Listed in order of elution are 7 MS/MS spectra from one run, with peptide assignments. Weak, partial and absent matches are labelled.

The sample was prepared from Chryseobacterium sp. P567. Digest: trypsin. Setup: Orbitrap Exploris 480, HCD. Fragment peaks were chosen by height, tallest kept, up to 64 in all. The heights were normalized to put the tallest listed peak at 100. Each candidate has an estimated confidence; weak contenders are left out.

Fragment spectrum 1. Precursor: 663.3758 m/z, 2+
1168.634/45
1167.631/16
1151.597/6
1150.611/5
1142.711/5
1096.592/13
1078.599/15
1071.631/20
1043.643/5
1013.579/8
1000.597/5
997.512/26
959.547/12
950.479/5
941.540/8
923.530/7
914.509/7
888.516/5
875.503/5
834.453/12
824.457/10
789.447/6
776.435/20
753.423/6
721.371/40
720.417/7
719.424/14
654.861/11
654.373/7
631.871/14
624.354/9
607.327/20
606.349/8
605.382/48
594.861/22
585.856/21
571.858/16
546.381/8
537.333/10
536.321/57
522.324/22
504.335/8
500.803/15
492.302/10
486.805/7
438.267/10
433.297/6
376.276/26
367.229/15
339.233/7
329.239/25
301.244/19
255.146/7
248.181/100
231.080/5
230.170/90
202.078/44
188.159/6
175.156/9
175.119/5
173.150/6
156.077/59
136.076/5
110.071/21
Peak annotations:
ion	m/z
y1 +K[TMT6plex]	376.276
y2 +Q	504.335
y3 +T	605.382
y4 +N	719.424
y5 +N[Deamidated]	834.453
y6 +Y	997.512
b1 +[TMT6plex]-V	329.239
b2 +Y	492.302
b3 +N[Deamidated]	607.327
b4 +N	721.371
b6 +TQ	950.479
a1	301.244
prec-H2O++	654.373
prec-NH3++	654.861
imm Y	136.076
whole tag	230.170
Peptide call: [TMT6plex]-VYN[Deamidated]NTQK[TMT6plex]
ID confidence: medium
Alternative assignments: [TMT6plex]-VYNN[Deamidated]TQK[TMT6plex] [very low]

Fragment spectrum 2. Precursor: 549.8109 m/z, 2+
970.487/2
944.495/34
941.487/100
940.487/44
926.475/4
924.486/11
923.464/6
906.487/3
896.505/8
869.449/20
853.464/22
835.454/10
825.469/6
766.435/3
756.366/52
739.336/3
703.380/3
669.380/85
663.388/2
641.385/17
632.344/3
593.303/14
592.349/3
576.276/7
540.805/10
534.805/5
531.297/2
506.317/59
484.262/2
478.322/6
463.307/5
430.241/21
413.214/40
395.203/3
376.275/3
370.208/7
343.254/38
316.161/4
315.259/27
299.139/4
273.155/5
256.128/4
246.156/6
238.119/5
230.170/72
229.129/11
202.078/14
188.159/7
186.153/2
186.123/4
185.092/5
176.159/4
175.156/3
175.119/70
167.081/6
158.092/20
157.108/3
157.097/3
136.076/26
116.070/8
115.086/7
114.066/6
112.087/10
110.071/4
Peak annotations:
ion	m/z
y1 +R	175.119
y2 +A	246.156
y4 +PS	430.241
y5 +Y	593.303
y6 +Y	756.366
b1 +[TMT6plex]-I	343.254
b2 +Y	506.317
b3 +Y	669.380
b4 +P	766.435
b5 +S	853.464
y1-H2O	157.108
y1-NH3	158.092
y2-NH3	229.129
y3-NH3	316.161
y4-NH3	413.214
y5-NH3	576.276
y6-NH3	739.336
b5-H2O	835.454
b6-H2O	906.487
a1	315.259
a2	478.322
a3	641.385
a5	825.469
prec-H2O++	540.805
int PS-CO	157.097
int PS-H2O	167.081
int PS	185.092
int PSA-H2O	238.119
int PSA	256.128
imm R-NH3	112.087
imm Y	136.076
whole tag	230.170
Peptide call: [TMT6plex]-IYYPSAR
ID confidence: high

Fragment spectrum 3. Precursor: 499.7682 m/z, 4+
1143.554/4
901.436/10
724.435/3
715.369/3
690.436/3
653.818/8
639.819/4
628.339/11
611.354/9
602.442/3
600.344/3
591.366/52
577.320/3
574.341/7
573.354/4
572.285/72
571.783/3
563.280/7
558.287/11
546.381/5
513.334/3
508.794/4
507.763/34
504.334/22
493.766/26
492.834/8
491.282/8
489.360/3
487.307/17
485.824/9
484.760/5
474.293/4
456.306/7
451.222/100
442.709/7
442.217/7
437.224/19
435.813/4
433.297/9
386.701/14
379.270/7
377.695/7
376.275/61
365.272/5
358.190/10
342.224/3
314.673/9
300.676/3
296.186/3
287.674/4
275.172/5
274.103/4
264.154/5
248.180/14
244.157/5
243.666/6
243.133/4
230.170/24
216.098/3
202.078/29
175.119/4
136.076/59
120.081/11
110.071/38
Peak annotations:
ion	m/z
y1 +K[TMT6plex]	376.275
y2 +Q	504.334
y3 +S	591.366
y3++	296.186
y4 +V	690.436
b2 +[TMT6plex]-FN	491.282
b3 +H	628.339
b3++	314.673
b4 +S	715.369
b4++	358.190
b5++ +G	386.701
b6 +E	901.436
b6++	451.222
b7++ +I	507.763
b8 +E	1143.554
b8++	572.285
b9++ +Y	653.818
y2-NH3	487.307
y2-NH3++	244.157
y3-H2O	573.354
y3-NH3	574.341
y3-NH3++	287.674
b5-H2O++	377.695
b6-H2O++	442.217
b6-NH3++	442.709
b8-H2O++	563.280
a3	600.344
int SQ	216.098
int EI	243.133
int SGE	274.103
imm H	110.071
imm F	120.081
imm Y	136.076
whole tag	230.170
Peptide call: [TMT6plex]-FNHSGEIEYVSQK[TMT6plex]
ID confidence: high

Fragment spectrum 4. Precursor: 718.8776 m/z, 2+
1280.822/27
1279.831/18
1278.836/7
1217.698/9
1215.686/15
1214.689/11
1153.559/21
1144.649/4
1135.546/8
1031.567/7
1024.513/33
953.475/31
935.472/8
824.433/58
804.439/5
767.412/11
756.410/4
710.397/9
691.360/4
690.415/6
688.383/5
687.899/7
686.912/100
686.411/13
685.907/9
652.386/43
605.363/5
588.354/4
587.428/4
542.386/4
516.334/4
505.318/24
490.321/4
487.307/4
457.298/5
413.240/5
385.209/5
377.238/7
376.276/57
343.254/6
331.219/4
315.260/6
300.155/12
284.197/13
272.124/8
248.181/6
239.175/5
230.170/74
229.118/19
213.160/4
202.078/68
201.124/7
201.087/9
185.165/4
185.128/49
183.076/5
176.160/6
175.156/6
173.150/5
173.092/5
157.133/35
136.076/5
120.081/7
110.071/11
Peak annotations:
ion	m/z
y1 +K[TMT6plex]	376.276
y2 +E	505.318
y3 +F	652.386
y4 +D	767.412
y5 +G	824.433
y6 +E	953.475
y7 +A	1024.513
y8 +E	1153.559
b2 +AL	185.128
b3 +V	284.197
b4 +E	413.240
y2-H2O	487.307
y6-H2O	935.472
y8-H2O	1135.546
a2	157.133
int EA-CO	173.092
int EA-H2O	183.076
int LV-CO	185.165
int EA	201.087
int VE-CO	201.124
int LV	213.160
int VE	229.118
int VEA	300.155
imm F	120.081
whole tag	230.170
Peptide call: ALVEAEGDFEK[TMT6plex]
ID confidence: high

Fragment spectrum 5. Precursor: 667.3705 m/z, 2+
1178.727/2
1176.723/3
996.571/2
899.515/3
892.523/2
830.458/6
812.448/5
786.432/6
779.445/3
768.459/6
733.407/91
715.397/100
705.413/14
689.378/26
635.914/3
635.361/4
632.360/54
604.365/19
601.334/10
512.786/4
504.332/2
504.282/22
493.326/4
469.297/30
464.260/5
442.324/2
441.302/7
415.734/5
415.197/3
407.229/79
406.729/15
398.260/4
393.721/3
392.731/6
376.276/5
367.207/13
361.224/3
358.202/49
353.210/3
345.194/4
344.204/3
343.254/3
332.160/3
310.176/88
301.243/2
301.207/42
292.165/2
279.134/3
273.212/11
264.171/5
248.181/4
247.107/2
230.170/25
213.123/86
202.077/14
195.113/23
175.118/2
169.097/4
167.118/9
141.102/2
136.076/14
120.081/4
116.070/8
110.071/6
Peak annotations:
ion	m/z
y1 +P	116.070
y2 +P	213.123
y3 +P	310.176
y4 +P	407.229
y5 +P	504.282
y6 +P	601.334
b1 +[TMT6plex]-A	301.207
b2 +P	398.260
b3 +A	469.297
b4 +Y	632.360
b5 +T	733.407
b6 +P	830.458
y2-H2O	195.113
y3-H2O	292.165
b5-H2O	715.397
b6-H2O	812.448
a1	273.212
a3	441.302
a4	604.365
a5	705.413
int PA-CO	141.102
int PA	169.097
int PAY	332.160
imm Y	136.076
whole tag	230.170
Peptide call: [TMT6plex]-APAYTPPPPPP
ID confidence: high

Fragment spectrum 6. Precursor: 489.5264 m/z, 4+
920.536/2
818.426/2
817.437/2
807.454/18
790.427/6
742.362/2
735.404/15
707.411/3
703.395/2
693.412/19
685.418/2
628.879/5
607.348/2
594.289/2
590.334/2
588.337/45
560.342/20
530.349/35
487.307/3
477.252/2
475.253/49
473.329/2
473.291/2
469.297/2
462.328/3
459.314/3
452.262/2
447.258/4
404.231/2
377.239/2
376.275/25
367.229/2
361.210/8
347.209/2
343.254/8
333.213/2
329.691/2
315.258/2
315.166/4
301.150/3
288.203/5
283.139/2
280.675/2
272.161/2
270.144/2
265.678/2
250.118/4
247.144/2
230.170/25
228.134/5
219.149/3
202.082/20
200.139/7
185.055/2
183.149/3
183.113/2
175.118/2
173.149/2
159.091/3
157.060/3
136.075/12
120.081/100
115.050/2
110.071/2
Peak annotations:
ion	m/z
y1 +K[TMT6plex]	376.275
y2 +T[Dehydrated]	459.314
y3 +A	530.349
y3++	265.678
y4 +Y	693.412
y4++	347.209
y5 +N	807.454
y5++	404.231
y6 +I	920.536
b1 +[TMT6plex]-M	361.210
b2 +N	475.253
b3 +I	588.337
b4 +F	735.404
y5-NH3	790.427
y6-NH3++	452.262
a1	333.213
a2	447.258
a3	560.342
a4	707.411
int NI-CO	200.139
int SN	202.082
int FV-CO	219.149
int NI	228.134
int FV	247.144
int VSN-H2O	283.139
int VSN	301.150
int SNI	315.166
imm F	120.081
imm Y	136.075
whole tag	230.170
Peptide call: [TMT6plex]-MNIFVSNINYAT[Dehydrated]K[TMT6plex]
ID confidence: fairly high

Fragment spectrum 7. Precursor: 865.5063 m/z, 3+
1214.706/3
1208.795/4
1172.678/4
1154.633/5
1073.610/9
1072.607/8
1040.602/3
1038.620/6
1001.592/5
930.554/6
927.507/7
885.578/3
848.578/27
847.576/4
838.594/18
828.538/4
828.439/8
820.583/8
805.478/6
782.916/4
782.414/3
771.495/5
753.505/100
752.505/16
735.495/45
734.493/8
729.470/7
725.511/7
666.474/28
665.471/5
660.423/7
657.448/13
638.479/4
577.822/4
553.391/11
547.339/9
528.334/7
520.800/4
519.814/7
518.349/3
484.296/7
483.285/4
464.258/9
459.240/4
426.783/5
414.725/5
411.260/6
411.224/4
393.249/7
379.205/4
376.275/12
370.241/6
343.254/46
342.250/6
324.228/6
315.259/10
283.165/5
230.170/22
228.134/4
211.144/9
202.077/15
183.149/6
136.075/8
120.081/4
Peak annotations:
ion	m/z
y1 +K[TMT6plex]	376.275
y3 +GN	547.339
y4 +I	660.423
y7 +GNV	930.554
y8 +A	1001.592
y11 +GGV	1214.706
b3 +[TMT6plex]-GGN[Deamidated]	459.240
b8	828.439
b9 +V	927.507
b12 +LGG	1154.633
whole tag	230.170
Peptide call: [TMT6plex]-GGN[Deamidated]GAIGAVLGGIIGGVAGNVIGNK[TMT6plex]
ID confidence: fairly high